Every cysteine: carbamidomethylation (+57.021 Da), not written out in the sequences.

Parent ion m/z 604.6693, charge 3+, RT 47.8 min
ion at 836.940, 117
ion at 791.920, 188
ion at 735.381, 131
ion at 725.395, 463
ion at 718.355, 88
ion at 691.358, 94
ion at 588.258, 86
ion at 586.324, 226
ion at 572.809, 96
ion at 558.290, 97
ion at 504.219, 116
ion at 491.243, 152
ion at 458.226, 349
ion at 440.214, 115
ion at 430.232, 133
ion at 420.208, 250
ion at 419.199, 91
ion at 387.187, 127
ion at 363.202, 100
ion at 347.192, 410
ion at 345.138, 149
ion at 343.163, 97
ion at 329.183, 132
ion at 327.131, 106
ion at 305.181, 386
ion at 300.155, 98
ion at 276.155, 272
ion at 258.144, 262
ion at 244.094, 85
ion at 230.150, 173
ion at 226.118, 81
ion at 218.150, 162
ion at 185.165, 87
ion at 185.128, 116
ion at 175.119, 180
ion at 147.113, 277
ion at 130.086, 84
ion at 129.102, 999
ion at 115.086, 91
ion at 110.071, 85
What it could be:
- TKLSVETEAKPAAPVDR - fair, 70%
Measured neutral mass: 1810.986 Da
Peak annotations: 725.395: y7 | 791.920: y15 2+ | 175.119: y1 | 230.150: b2 | 735.381: y14 2+ | 363.202: y7 2+

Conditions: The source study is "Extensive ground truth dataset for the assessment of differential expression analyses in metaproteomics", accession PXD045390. Protease: trypsin. Mass spectrometer Orbitrap Exploris 480, fragmentation HCD.